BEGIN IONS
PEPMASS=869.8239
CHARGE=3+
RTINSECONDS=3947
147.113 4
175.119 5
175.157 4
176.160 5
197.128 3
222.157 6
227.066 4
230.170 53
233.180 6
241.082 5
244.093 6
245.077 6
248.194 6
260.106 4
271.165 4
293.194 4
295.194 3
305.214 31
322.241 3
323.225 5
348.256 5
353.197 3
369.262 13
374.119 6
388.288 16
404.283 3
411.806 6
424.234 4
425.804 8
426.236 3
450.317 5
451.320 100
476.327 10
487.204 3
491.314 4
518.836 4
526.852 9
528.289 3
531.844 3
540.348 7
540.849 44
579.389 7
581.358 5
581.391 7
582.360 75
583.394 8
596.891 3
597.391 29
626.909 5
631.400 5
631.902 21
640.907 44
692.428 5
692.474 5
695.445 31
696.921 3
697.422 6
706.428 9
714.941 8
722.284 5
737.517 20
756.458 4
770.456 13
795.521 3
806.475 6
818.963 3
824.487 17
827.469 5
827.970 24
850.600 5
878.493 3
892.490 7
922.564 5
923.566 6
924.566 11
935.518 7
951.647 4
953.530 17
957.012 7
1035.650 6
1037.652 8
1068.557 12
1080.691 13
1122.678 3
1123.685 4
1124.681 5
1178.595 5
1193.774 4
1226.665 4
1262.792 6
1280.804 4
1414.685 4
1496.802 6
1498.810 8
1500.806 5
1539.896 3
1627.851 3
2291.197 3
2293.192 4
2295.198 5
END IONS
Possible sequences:
1) [TMTpro]-K[TMTpro]LTELSMQDEELMK[TMTpro] [0.99]
PTMs: a TMTpro tag on the N-terminus, a TMTpro tag on K1 and a TMTpro tag on K14 | Formula: C95[13C]21H198N20[15N]6O35S2 | Calculated monoisotopic mass: 2606.4481 Da | Matched intensity: 64% | Bonds covered: 13 of 13 | Protein: Mitochondrial import inner membrane translocase subunit Tim10 (Timm10, P62074) | Protein positions: 68-81 | Measured neutral mass: 2606.450 Da | Residues the ladder does not order: none
Fragment matches: {"y1": 451.320, "y2": 582.360, "y3": 695.445, "y4": 824.487, "y5": 953.530, "y6": 1068.557, "y9": 1414.685, "b1": 737.517, "b1^2+": 369.262, "b2": 850.600, "b2^2+": 425.804, "b3": 951.647, "b3^2+": 476.327, "b4": 1080.691, "b4^2+": 540.849, "b5": 1193.774, "b5^2+": 597.391, "b6": 1280.804, "b6^2+": 640.907, "b7^2+": 706.428, "b8": 1539.896, "b8^2+": 770.456, "b9^2+": 827.970, "b10^2+": 892.490, "b11^2+": 957.012, "y4-18": 806.475, "y5-18": 935.518, "y7-18": 1178.595, "b4-18^2+": 531.844, "b6-18": 1262.792, "b6-18^2+": 631.902, "b7-18^2+": 697.422, "b9-18^2+": 818.963, "int. DE-18": 227.066, "int. QD": 244.093, "int. DE": 245.077, "int. MQ": 260.106, "int. DEE": 374.119, "int. DEEL": 487.204, "tag ion": 305.214}

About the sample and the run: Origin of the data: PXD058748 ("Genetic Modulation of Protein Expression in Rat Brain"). The sample originates from Rattus norvegicus. Recorded for this sample: material: whole brain. Proteins were subjected to digestion with trypsin. How were the spectra acquired? On Orbitrap Fusion, using HCD.